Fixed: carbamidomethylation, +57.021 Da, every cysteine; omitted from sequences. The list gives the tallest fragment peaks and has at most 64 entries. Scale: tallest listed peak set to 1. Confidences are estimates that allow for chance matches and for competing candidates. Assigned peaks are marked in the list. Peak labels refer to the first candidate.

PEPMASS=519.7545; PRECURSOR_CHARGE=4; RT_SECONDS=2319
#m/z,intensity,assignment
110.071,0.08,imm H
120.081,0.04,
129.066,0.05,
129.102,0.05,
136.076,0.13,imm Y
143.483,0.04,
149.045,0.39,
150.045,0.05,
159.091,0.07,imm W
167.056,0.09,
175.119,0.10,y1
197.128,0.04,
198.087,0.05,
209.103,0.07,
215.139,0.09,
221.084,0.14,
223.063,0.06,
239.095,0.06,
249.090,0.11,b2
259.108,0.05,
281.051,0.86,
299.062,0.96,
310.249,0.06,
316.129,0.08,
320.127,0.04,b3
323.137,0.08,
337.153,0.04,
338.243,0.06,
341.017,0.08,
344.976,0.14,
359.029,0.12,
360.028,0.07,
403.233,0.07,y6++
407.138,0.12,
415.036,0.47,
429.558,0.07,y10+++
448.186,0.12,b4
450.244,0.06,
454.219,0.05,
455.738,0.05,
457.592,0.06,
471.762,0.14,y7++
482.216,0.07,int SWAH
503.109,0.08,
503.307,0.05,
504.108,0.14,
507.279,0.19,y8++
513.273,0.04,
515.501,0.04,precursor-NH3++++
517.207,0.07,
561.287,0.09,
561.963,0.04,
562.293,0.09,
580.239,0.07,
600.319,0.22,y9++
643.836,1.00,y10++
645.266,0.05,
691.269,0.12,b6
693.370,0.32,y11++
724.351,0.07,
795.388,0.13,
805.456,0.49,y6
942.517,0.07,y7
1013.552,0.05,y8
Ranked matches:
* M(ox)TAQS(fo)QVSWAHPEYIKR | 0.80
Observed mass: 2074.989 Da

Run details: Sample: Caenorhabditis elegans. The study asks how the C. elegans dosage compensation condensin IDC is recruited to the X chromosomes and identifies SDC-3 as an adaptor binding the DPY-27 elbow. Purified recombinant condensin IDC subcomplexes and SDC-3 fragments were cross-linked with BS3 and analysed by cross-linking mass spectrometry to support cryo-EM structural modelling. Recorded for this sample: treatment: BS3 cross-linking; dose: 0.5 mM BS3; extract: in-gel trypsin digest of cross-linked bands. The enzyme used for digestion was trypsin. Run on Orbitrap Ascend.